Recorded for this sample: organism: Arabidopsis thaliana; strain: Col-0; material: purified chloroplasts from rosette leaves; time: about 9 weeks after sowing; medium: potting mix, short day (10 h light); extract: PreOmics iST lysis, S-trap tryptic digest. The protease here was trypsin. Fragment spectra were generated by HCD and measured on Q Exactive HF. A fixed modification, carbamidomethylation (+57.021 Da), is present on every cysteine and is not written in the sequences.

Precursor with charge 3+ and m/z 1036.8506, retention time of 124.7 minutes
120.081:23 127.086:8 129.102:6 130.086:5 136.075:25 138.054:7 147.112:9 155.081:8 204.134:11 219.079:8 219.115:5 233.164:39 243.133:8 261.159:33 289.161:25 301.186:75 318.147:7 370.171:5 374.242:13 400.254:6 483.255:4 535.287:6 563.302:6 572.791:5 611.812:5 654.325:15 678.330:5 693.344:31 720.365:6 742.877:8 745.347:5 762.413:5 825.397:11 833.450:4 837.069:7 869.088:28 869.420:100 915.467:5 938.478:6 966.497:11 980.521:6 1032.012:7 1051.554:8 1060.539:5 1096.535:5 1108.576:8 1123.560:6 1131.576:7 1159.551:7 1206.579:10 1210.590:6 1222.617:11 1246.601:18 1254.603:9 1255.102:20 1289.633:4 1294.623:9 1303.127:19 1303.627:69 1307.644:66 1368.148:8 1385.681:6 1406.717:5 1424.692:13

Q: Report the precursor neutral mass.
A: The m/z less the proton mass (1.00728), all multiplied by 3, is 3107.530 Da.

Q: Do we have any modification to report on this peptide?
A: Yes - oxidation on M17.

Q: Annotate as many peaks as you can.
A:
  120.081 Imm-F
  127.086 a(2)
  129.102 y(1)-H2O
  130.086 y(1)-NH3
  136.075 Imm-Y
  147.112 y(1)
  155.081 b(2)
  318.147 int VAM[+15.9949]
  370.171 int PSGQ
  483.255 int PSGQI
  535.287 b(6)
  563.302 y(5)
  654.325 y(12)^2+
  678.330 y(6)
  825.397 y(7)
  938.478 y(8)
  966.497 b(10)
  1108.576 b(12)
  1123.560 y(10)
  1210.590 y(11)
  1222.617 b(13)
  1289.633 y(12)-H2O
  1307.644 y(12)
  1385.681 b(14)
  1406.717 y(13)

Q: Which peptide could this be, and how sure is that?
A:
  GPSPPVGFQVAANYVAM[+15.9949]VPSGQIFDSSLEK (very strong, 99%)

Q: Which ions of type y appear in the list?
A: y1, y5, y6, y7, y8, y10, y11, y12 and y13.

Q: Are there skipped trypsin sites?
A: No.

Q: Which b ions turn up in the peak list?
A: b2, b6, b10, b12, b13 and b14.